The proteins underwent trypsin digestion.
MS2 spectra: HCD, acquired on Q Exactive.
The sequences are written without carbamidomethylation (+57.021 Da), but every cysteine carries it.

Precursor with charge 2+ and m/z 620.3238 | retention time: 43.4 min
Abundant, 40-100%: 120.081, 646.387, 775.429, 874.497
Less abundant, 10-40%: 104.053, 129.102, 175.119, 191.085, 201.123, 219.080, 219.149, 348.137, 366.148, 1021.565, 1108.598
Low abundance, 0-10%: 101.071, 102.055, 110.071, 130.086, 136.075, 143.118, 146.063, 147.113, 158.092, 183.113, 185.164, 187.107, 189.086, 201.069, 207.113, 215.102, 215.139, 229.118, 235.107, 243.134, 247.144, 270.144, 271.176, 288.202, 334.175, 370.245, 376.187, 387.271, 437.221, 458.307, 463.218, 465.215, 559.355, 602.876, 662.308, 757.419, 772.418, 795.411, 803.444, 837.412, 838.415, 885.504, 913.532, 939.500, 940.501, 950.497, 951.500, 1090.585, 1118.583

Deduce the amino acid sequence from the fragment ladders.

The uncharged mass of the precursor at m/z 620.3238 (2+) is 1238.633 Da.

y-ion ladder, read starting at the C-terminus, from H2O plus a proton (19.018):
y1 175.119: +156.101 = R
y2 288.202: +113.083 = L/I
y3 387.271: +99.069 = V
y4 458.307: +71.036 = A
y5 559.355: +101.048 = T
y6 646.387: +87.032 = S
y7 775.429: +129.042 = E
y8 874.497: +99.068 = V
y9 1021.565: +147.068 = F
y10 1108.598: +87.033 = S
Whole peptide (MH+) minus the last y ion: 131.04 = M

Reading the b ions from the N-terminus, with a proton (1.007) as the start:
b2 219.080: +218.073 = possibly A + M(+15.99), or M + S (order not shown)
b3 366.148: +147.068 = F
b4 465.215: +99.067 = V

It matches MSFVESTAVLR, which is 1238.633 Da by calculation. Note that the steps do not separate L from I.

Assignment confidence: 99%
Identified fragments: imm. E = 102.055, imm. M = 104.053, imm. F = 120.081, y1-NH3 = 158.092, y1 = 175.119, internal ST = 189.086, a2 = 191.085, b2-H2O = 201.069, internal VE-CO = 201.123, internal SF-CO = 207.113, b2 = 219.080, internal FV-CO = 219.149, internal VE = 229.118, internal SF = 235.107, internal FV = 247.144, y2-NH3 = 271.176, y2 = 288.202, internal SFV = 334.175, b3-H2O = 348.137, b3 = 366.148, y3-NH3 = 370.245, internal FVE = 376.187, y3 = 387.271, a4 = 437.221, y4 = 458.307, internal SFVE = 463.218, b4 = 465.215, y5 = 559.355, y6 = 646.387, y7-H2O = 757.419, y7 = 775.429, y8 = 874.497, y9 = 1021.565, y10-H2O = 1090.585, y10 = 1108.598